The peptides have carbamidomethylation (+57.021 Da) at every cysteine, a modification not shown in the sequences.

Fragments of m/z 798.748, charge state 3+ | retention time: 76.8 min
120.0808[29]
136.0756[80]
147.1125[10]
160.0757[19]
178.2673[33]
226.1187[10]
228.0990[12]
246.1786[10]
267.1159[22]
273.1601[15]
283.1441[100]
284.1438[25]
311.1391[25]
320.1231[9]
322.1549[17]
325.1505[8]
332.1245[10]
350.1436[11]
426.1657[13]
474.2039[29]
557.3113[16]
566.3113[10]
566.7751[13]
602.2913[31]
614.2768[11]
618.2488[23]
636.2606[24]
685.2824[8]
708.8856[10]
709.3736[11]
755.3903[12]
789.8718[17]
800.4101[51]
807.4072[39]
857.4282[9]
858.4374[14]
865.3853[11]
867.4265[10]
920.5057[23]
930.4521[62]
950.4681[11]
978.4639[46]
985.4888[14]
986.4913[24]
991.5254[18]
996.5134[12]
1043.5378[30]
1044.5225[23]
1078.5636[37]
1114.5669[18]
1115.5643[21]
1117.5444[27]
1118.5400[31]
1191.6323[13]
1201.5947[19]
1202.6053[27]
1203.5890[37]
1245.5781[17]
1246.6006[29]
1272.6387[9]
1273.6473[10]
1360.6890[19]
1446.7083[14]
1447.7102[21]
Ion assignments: {"y(1) +K": 147.1125, "y(7)": 807.4072, "y(8) +L": 920.5057, "y(9) +A": 991.5254, "y(10) +S": 1078.5636, "y(11) +L": 1191.6323, "y(14)(2+) +PGA": 708.8856, "b(9)": 865.3853, "b(10) +L": 978.4639, "b(12)(2+) +PG": 566.7751, "b(13) +A": 1203.5890, "b(13)(2+)": 602.2913, "y(19)-H2O(2+)": 996.5134, "b(4)-NH3": 311.1391, "b(23)-H2O(2+)": 1115.5643, "a(10)": 950.4681, "internal PGA": 226.1187}
Hits:
1) ANAAGHLDDLPGALSALSDLHAHK [good, 90%]
Modified residues: none
Calculated mass: 2393.2088 Da
Matched intensity: 26%
Precursor neutral mass: 2393.222 Da
Specificity: one end was not made by the enzyme

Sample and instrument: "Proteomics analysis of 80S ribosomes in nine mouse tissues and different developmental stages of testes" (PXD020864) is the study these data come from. Taxon: Mus musculus. Sample details: material: kidney; time: adult; extract: 80S ribosome (monosome) proteins. Enzymatic digestion was performed using trypsin. Spectra from Orbitrap Fusion Lumos, fragmentation method HCD.